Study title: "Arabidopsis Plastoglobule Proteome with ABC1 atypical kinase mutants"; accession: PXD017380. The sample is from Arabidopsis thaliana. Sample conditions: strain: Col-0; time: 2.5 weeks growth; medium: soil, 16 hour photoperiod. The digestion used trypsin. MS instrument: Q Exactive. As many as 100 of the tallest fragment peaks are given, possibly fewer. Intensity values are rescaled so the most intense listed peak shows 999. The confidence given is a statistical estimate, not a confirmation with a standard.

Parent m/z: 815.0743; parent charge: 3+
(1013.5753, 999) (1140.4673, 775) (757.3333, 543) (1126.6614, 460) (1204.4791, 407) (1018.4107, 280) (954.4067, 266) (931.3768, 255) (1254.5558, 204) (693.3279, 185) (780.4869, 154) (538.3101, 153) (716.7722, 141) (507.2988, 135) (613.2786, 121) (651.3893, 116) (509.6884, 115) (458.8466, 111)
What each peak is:
613.2786,y5
757.3333,y7
931.3768,y8
1018.4107,y9
1204.4791,y11
1013.5753,b10
507.2988,b10 2+
1126.6614,b11
954.4067,y9-CH4SO
Rank 1: AYLKPVLGGNIIDASC[+71.0371]GSGM[+15.9949]FSR - 40% / anything else - 60%
Precursor neutral mass: 2442.201 Da